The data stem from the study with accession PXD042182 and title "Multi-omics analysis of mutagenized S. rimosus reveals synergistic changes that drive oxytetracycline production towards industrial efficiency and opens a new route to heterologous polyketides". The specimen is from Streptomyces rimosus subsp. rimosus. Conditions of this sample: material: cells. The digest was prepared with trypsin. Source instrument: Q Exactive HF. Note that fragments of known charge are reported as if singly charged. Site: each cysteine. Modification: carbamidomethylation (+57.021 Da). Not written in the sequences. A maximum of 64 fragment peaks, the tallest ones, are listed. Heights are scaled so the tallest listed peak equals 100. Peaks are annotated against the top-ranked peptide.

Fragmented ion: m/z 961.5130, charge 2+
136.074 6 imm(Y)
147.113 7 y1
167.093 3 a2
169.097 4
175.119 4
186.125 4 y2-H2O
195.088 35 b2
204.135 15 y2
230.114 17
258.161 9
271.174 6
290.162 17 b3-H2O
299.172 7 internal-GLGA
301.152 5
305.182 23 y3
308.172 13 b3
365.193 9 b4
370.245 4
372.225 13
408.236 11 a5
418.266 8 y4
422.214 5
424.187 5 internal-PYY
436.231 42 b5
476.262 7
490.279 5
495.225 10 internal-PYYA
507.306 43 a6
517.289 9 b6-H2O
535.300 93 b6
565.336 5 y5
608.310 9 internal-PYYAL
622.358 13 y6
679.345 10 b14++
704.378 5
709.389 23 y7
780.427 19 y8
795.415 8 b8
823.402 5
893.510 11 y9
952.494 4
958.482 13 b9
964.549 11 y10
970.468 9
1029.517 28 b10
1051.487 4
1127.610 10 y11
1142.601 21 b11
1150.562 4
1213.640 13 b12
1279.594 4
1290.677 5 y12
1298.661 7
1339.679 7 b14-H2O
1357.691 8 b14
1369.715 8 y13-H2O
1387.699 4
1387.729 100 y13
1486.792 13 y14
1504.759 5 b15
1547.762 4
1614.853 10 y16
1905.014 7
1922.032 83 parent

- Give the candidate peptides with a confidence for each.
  {"HGLGAVPYYALASGFLTGK": 0.99}

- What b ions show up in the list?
  b2, b3, b4, b5, b6, b8, b9, b10, b11, b12, b14 and b15.